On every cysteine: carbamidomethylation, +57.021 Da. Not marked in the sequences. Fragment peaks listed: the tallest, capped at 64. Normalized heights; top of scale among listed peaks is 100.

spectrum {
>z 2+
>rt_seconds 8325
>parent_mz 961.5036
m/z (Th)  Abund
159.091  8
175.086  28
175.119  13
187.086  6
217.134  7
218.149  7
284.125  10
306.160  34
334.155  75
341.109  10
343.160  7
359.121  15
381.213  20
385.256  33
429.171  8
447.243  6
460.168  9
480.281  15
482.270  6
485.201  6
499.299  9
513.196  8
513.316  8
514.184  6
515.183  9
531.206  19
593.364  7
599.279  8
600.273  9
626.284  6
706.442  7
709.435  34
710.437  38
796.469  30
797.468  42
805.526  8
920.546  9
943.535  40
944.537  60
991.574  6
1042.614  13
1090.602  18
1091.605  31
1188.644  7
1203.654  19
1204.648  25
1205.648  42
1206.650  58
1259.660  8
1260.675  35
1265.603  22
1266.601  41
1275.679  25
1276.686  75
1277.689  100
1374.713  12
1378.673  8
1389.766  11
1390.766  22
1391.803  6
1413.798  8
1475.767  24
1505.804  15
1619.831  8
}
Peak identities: 218.149 is y2 +AK | 381.213 is y3 +Y | 480.281 is y4 +V | 593.364 is y5 +I | 706.442 is y6 +L | 805.526 is y7 +V | 920.546 is y8 +D | 991.574 is y9 +A | 1203.654 is y11 +PD | 1260.675 is y12 +G | 1374.713 is y13 +N | 1475.767 is y14 +T | 334.155 is b2 +FW | 447.243 is b3 +I | 306.160 is a2 | 284.125 is internal PDA | 159.091 is imm(W)
ID: FWITNGPDADVLIVYAK [firm]
Modified residues: none; Calculated monoisotopic mass: 1920.9985 Da; Precursor error: -3.1 ppm; Bond coverage: 13 of 16; From protein: Isovaleryl-CoA dehydrogenase, mitochondrial (IVD, P26440); Position in protein: 197-213; Precursor neutral mass: 1920.993 Da
Apparently also in the isolation window: ATENDIANFFSPLNPIR/2 at m/z 959.98, with 175.119 is y1 | 385.256 is y3 | 499.299 is y4 | 531.206 is b5 | 709.435 is y6 | 796.469 is y7 | 943.535 is y8 | 1090.602 is y9 | 1204.648 is y10 | 1275.679 is y11

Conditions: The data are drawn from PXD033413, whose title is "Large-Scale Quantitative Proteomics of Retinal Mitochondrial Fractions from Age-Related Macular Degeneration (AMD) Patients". The sample derives from Homo sapiens. Conditions of this sample: material: retinal pigment epithelium, organelle-enriched fraction; clinical group: no AMD (Minnesota Grading System stage 1). Digest: trypsin. Instrument = Orbitrap Fusion Lumos.